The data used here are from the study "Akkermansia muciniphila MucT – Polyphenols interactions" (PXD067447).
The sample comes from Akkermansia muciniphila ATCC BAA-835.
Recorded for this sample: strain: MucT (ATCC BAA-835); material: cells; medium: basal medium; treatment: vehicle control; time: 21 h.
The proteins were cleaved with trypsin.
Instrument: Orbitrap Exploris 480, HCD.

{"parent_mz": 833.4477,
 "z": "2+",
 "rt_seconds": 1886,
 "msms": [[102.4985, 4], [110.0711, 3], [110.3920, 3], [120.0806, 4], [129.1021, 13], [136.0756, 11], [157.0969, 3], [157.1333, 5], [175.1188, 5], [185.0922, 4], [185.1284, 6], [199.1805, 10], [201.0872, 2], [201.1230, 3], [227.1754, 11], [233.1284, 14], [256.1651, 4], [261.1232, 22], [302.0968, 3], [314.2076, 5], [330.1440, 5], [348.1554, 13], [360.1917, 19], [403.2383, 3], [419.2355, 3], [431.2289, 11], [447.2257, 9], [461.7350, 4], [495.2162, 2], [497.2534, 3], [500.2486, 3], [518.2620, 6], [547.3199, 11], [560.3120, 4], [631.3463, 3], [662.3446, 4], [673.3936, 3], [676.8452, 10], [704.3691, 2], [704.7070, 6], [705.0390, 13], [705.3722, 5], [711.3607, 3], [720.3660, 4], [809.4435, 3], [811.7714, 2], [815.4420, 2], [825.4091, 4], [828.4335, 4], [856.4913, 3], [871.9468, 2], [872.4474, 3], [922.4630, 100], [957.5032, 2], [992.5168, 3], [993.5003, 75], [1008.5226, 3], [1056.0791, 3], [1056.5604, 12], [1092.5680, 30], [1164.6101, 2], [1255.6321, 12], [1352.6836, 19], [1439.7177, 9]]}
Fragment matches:
922.4630,y8
993.5003,y9
1092.5680,y10
261.1232,PY internal
1352.6836,y12
360.1917,PYV internal
233.1284,PY-CO internal
348.1554,SPY internal
1255.6321,y11
136.0756,Imm-Y
431.2289,PYVA internal
547.3199,y5
227.1754,b2
199.1805,a2
676.8452,y12 2+
447.2257,SPYV internal
1439.7177,y13
314.2076,b3
330.1440,SPY-H2O internal
175.1188,y1
461.7350,y8 2+
185.0922,SP internal
825.4091,y7
662.3446,y6
720.3660,y13 2+
497.2534,y9 2+
157.0969,SP-CO internal
201.1230,LS internal
673.3936,b6
711.3607,y13-H2O 2+
Peptide call: LLSPYVAPYDATSIR
Estimated probability: 99%
Other candidates: -
Modifications: none | Chemical formula: C77H120N18O23 | Precursor mass error: +2.1 ppm | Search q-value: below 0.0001 | Source protein: Glutamyl-tRNA(Gln) amidotransferase subunit A (gatA, B2UMP4) | Organism: Akkermansia muciniphila | Order not fixed by the main ion series: A11-I14